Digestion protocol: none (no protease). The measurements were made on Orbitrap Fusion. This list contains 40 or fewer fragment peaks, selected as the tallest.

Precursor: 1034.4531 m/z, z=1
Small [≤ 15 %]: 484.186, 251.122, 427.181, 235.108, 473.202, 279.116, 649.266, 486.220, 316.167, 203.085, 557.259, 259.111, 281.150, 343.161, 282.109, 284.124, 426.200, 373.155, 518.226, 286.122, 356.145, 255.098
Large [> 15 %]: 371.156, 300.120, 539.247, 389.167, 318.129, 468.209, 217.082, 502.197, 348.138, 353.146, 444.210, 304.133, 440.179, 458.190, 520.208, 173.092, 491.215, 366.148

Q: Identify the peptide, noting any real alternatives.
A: SETAMFSVY
Confidence in the match: very strong, 99%

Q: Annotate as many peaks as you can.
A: 371.156 b4-H2O, 389.167 b4, 318.129 b3, 217.082 b2, 502.197 b5-H2O, 348.138 int. MFS-H2O, 304.133 int. TAM, 520.208 b5, 366.148 int. MFS, 649.266 b6-H2O, 281.150 y2, 286.122 int. TAM-H2O

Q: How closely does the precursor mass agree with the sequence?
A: m/z (calc) = 1034.4499; error = +3.1 ppm.

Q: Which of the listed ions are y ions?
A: y2.

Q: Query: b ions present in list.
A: b2, b3, b4 and b5.